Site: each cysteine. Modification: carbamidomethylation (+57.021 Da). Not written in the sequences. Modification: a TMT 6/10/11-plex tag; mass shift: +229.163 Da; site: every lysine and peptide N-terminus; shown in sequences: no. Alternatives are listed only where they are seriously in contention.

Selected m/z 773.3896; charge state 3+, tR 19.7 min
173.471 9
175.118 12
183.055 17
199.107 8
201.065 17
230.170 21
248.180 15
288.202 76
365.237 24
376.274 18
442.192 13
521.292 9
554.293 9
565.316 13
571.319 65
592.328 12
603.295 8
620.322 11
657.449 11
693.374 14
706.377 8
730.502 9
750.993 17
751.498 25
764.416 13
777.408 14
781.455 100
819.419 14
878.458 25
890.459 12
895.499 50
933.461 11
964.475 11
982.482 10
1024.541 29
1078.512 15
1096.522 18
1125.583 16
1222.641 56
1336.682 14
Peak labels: y1 175.12, y2 288.20, y5 571.32, y7 781.46, y8 895.50, y9 1024.54, y10 1125.58, y11 1222.64, y12 1336.68, b3 620.32, b6 982.48, b7 1096.52, y5-NH3 554.29, b6-H2O 964.48, b7-H2O 1078.51, a2 521.29, a3 592.33, internal PT 199.11, internal NPTE 442.19, cleaved tag 230.17
Likeliest peptide: W(+31.99)TAYQANPTENPIPADLR (fairly confident)
Monoisotopic mass: 2317.1542 Da
Precursor mass error: -3.1 ppm
Explained intensity: 66%
Cleavages seen: 10 of 17
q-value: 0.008
From protein: Aminopeptidase (CTHT_0020550, G0S3C8)
Location: 687-704
Species: Chaetomium thermophilum
Neutral mass: 2317.147 Da
Order not shown by the fragments: W1-A3, Y4-A6, P12-I13, P14-D16

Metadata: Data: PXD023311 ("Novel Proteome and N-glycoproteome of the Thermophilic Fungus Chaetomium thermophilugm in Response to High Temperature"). organism=Thermochaetoides thermophila. The proteins underwent trypsin digestion. Run on Q Exactive Plus, fragmented with HCD.